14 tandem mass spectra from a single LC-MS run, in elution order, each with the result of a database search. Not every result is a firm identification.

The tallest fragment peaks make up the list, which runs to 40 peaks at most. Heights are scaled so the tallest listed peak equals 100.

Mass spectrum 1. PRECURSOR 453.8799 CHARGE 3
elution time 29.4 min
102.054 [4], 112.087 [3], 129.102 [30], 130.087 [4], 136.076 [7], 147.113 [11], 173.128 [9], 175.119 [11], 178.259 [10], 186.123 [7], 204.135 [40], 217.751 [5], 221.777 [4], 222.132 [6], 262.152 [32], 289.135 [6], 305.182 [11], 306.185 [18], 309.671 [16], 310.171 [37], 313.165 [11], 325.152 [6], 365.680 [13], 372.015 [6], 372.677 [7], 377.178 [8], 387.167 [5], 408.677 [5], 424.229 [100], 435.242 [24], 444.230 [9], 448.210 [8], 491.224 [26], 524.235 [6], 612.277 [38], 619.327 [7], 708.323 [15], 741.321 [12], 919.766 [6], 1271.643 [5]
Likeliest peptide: [+42.0106]-RNPSDEKNDSR - favoured
Peaks accounted for: 175.119 [y1] | 262.152 [y2] | 377.178 [y3] | 491.224 [y4] | 619.327 [y5] | 524.235 [y9(2+)] | 313.165 [b2] | 612.277 [b5] | 741.321 [b6] | 365.680 [y6-18(2+)] | 448.210 [precursor-17(3+)] | 102.054 [imm(E)] | 112.087 [imm(R-17)]

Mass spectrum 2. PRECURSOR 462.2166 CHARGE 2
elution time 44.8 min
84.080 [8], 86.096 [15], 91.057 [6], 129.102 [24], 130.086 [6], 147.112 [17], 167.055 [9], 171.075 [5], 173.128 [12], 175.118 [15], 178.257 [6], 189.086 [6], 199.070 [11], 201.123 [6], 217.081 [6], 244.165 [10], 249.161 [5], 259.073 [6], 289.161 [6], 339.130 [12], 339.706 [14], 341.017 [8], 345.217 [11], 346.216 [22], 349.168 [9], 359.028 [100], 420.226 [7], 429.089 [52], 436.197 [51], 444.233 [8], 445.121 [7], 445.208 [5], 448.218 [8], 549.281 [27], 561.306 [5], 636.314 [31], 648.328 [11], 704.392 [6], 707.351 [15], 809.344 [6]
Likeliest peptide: ESASISC[+71.0371]R - probable
Peaks accounted for: 175.118 [y1] | 349.168 [y2] | 436.197 [y3] | 549.281 [y4] | 636.314 [y5] | 707.351 [y6] | 217.081 [b2] | 199.070 [b2-18] | 189.086 [a2] | 86.096 [imm(L/I)]

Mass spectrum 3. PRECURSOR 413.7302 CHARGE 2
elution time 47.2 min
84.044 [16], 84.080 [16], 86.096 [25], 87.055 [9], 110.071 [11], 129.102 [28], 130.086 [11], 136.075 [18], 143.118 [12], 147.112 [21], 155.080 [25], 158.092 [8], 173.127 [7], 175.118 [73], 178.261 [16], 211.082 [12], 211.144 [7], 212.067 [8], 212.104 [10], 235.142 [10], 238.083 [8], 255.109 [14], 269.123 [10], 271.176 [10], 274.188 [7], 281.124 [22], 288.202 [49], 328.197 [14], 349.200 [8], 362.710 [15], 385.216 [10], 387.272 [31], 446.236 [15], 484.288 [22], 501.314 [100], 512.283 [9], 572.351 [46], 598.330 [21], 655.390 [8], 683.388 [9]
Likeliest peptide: GNT[-18.0106]ANVIR - probable
Chemical formula: C34H59N13O11
Peaks accounted for: 175.118 [y1] | 288.202 [y2] | 387.272 [y3] | 501.314 [y4] | 572.351 [y5] | 655.390 [y6] | 328.197 [y6(2+)] | 385.216 [y7(2+)] | 255.109 [b3] | 158.092 [y1-17] | 271.176 [y2-17] | 484.288 [y4-17] | 238.083 [b3-17] | 155.080 [internal T[-18.0106]A] | 269.123 [internal NT[-18.0106]A] | 86.096 [imm(L/I)] | 87.055 [imm(N)]

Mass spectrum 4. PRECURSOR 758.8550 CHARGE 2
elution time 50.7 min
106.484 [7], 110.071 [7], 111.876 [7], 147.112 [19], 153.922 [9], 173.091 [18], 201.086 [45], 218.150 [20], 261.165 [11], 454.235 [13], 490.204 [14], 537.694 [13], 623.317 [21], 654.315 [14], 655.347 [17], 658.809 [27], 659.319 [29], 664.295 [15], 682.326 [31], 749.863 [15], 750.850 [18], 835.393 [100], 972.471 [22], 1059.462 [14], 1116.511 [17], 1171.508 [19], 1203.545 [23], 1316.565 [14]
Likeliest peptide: AELSGSHPDYNQAK - secure
Chemical formula: C64H97N19O24
Peaks accounted for: 147.112 [y1] | 218.150 [y2] | 623.317 [y5] | 835.393 [y7] | 972.471 [y8] | 1116.511 [y10] | 1203.545 [y11] | 658.809 [y12(2+)] | 201.086 [b2] | 682.326 [b7] | 1171.508 [b11] | 664.295 [b7-18] | 173.091 [a2] | 749.863 [precursor-18(2+)] | 110.071 [imm(H)]

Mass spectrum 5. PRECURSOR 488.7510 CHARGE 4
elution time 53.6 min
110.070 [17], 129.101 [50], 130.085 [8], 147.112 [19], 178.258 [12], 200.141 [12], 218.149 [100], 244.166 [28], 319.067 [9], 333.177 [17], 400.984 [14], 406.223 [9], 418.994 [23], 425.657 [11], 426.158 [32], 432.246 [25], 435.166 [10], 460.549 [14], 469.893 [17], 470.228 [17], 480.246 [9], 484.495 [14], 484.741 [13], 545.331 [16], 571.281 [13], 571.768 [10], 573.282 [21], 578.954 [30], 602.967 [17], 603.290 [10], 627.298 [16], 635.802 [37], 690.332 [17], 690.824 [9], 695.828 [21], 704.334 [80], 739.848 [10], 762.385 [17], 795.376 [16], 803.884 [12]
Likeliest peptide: KQEQDQIRN[+0.9840]EHIVDAK - uncertain or KQ[+0.9840]EQDQIRNEHIVDAK - outside chance or KQEQ[+0.9840]DQIRNEHIVDAK - outside chance or KQEQDQ[+0.9840]IRNEHIVDAK - outside chance
Peaks accounted for (first sequence): 147.112 [y1] | 218.149 [y2] | 333.177 [y3] | 432.246 [y4] | 545.331 [y5] | 406.223 [y7(2+)] | 480.246 [y12(3+)] | 571.281 [b9(2+)] | 635.802 [b10(2+)] | 704.334 [b11(2+)] | 469.893 [b11(3+)] | 578.954 [b14(3+)] | 129.101 [y1-18] | 130.085 [y1-17] | 200.141 [y2-18] | 627.298 [b10-17(2+)] | 695.828 [b11-17(2+)] | 484.495 [precursor-17(4+)] | 110.070 [imm(H)] | 470.228 [b11(3+) isotope]

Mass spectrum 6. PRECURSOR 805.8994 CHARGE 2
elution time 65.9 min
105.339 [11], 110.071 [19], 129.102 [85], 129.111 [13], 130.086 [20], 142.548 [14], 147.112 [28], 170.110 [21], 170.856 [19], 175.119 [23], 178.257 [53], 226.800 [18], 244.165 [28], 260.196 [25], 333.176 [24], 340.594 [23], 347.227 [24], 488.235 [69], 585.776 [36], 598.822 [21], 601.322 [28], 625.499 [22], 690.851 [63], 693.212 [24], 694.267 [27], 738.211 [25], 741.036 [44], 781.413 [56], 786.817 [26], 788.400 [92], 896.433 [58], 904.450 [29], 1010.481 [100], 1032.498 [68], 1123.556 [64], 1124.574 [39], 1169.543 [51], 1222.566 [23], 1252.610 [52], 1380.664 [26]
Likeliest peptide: TEKEINN[+0.9840]GEFTSIK - secure
Chemical formula: C69H111N17O27
Peaks accounted for: 147.112 [y1] | 260.196 [y2] | 347.227 [y3] | 781.413 [y7] | 896.433 [y8] | 1010.481 [y9] | 1123.556 [y10] | 1252.610 [y11] | 690.851 [y12(2+)] | 488.235 [b4] | 601.322 [b5] | 129.102 [y1-18] | 130.086 [y1-17]

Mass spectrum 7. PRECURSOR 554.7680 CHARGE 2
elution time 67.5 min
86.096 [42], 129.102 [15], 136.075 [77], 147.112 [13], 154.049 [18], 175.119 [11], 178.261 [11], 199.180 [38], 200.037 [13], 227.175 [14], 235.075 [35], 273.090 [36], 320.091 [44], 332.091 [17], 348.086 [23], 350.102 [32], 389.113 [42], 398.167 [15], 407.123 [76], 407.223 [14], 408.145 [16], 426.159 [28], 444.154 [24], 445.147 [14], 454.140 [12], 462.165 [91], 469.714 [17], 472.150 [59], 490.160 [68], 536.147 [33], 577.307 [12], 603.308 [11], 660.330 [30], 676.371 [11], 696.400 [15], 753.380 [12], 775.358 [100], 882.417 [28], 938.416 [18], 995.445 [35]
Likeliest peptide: LGYN[+0.9840]GADEIR - secure
Chemical formula: C47H73N13O18
Peaks accounted for: 175.119 [y1] | 603.308 [y5] | 660.330 [y6] | 775.358 [y7] | 938.416 [y8] | 469.714 [y8(2+)] | 995.445 [y9] | 86.096 [imm(L/I)] | 136.075 [imm(Y)]

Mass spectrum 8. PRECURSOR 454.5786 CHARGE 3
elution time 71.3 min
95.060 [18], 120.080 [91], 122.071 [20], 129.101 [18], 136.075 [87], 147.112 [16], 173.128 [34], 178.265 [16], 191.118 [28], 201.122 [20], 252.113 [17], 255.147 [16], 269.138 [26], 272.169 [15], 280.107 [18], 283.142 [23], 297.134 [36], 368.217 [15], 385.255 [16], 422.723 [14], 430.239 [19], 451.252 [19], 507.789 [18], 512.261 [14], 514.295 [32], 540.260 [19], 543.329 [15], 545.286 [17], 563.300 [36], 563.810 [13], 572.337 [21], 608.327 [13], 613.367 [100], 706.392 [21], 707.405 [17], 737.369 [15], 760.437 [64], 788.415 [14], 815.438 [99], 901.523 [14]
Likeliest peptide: FAELLDKHNFK - favoured
Peaks accounted for: 147.112 [y1] | 545.286 [y4] | 788.415 [y6] | 451.252 [y7(2+)] | 507.789 [y8(2+)] | 608.327 [b10(2+)] | 563.300 [y9-18(2+)] | 563.810 [y9-17(2+)] | 191.118 [a2] | 120.080 [imm(F)]

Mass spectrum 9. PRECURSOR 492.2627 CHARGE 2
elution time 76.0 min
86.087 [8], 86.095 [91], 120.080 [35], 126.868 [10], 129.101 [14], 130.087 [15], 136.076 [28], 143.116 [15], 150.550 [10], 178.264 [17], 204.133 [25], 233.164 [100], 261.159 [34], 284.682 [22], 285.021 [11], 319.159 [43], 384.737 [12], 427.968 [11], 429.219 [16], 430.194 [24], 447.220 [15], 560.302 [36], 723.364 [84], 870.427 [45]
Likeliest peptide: IFYIQN[+0.9840]GK - secure
Chemical formula: C47H70N10O13
Peaks accounted for: 204.133 [y2] | 319.159 [y3] | 447.220 [y4] | 560.302 [y5] | 723.364 [y6] | 870.427 [y7] | 261.159 [b2] | 129.101 [y1-18] | 130.087 [y1-17] | 430.194 [y4-17] | 233.164 [a2] | 86.095 [imm(L/I)] | 120.080 [imm(F)] | 136.076 [imm(Y)]

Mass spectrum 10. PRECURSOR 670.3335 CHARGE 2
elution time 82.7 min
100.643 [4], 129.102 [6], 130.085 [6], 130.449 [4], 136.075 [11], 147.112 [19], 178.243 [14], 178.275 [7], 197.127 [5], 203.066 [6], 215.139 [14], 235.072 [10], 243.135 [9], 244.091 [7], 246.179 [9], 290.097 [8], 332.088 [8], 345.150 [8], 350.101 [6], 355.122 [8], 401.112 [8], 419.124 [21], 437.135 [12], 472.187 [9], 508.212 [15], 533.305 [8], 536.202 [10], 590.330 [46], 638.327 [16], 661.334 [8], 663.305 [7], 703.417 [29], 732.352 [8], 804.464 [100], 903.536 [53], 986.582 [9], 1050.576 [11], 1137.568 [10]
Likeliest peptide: SN[+0.9840]SM[+15.9949]VTLGC[+71.0371]LVK - probable
Peaks accounted for: 147.112 [y1] | 246.179 [y2] | 533.305 [y4] | 590.330 [y5] | 703.417 [y6] | 804.464 [y7] | 903.536 [y8] | 1050.576 [y9] | 203.066 [b2] | 290.097 [b3] | 437.135 [b4] | 536.202 [b5] | 129.102 [y1-18] | 130.085 [y1-17] | 419.124 [b4-18] | 661.334 [precursor-18(2+)] | 197.127 [internal TL-18] | 215.139 [internal TL] | 332.088 [internal N[+0.9840]SM[+15.9949]-18] | 350.101 [internal N[+0.9840]SM[+15.9949]]

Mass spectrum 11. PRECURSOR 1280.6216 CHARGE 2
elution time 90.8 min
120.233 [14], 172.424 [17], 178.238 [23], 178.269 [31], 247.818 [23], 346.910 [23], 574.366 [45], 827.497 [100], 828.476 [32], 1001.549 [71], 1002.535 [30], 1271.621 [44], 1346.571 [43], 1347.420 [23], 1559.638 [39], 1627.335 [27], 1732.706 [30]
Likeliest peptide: ENTEGEYSGIEHIVC[+71.0371]PGVVQSIK isolated at M+1 - uncertain
Peaks accounted for: 574.366 [y5] | 827.497 [y8] | 1001.549 [y9] | 1346.571 [b12] | 1271.621 [precursor-17(2+)]

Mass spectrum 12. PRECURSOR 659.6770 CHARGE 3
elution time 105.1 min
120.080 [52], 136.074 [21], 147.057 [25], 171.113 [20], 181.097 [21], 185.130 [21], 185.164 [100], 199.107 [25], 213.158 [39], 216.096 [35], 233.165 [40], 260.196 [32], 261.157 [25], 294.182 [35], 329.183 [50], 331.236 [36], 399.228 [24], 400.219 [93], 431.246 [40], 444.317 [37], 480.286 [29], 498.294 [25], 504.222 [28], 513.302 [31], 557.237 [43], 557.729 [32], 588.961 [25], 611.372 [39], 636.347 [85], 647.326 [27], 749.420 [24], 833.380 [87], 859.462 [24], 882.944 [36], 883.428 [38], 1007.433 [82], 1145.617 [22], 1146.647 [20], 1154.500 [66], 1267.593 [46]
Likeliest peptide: VLPTLSVLFC[+71.0371]GETDHFK - uncertain
Peaks accounted for: 294.182 [y2] | 431.246 [y3] | 647.326 [y5] | 833.380 [y7] | 1007.433 [y8] | 504.222 [y8(2+)] | 1154.500 [y9] | 1267.593 [y10] | 882.944 [y15(2+)] | 588.961 [y15(3+)] | 213.158 [b2] | 611.372 [b6] | 185.164 [a2] | 399.228 [internal PTLS] | 498.294 [internal PTLSV] | 120.080 [imm(F)]

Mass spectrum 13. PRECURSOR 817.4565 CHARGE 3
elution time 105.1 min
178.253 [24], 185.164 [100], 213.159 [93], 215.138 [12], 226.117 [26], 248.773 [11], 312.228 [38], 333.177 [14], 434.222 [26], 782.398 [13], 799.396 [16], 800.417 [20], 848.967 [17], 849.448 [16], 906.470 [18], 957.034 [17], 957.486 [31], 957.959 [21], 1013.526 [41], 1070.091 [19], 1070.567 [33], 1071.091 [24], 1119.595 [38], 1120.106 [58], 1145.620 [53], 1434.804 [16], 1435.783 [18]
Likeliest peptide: VIVILTDVYGNKFNN[+0.9840]VLLTADK - outside chance or VIVILTDVYGN[+0.9840]KFNNVLLTADK - outside chance or VIVILTDVYGNKFN[+0.9840]NVLLTADK - outside chance
Peaks accounted for (first sequence): 333.177 [y3] | 434.222 [y4] | 906.470 [y16(2+)] | 1013.526 [y18(2+)] | 1070.091 [y19(2+)] | 1119.595 [y20(2+)] | 213.159 [b2] | 312.228 [b3] | 185.164 [a2] | 215.138 [internal LT] | 1120.106 [y20(2+) isotope]

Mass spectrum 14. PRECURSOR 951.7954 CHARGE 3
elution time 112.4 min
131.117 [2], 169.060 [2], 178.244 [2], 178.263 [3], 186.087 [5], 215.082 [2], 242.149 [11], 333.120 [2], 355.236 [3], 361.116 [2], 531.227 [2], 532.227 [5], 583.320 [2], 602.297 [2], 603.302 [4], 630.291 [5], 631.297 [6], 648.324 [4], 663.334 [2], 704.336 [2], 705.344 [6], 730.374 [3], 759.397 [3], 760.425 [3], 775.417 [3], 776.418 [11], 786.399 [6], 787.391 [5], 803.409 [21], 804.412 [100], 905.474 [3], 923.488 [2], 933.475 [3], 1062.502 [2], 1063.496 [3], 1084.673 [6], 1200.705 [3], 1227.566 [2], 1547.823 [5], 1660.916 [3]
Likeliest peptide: GQLTTVEGLLSEM[+15.9949]IDDLSQDQEMRK isolated at M+1 - outside chance or GQLTTVEGLLSEMIDDLSQDQEM[+15.9949]RK isolated at M+1 - outside chance
Peaks accounted for (first sequence): 1062.502 [y18(2+)] | 186.087 [b2] | 786.399 [b8] | 169.060 [b2-17] | 583.320 [b6-17]

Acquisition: Sample details: organism: Saccharomyces cerevisiae. The proteins had been digested by trypsin. The spectra were recorded with HCD fragmentation.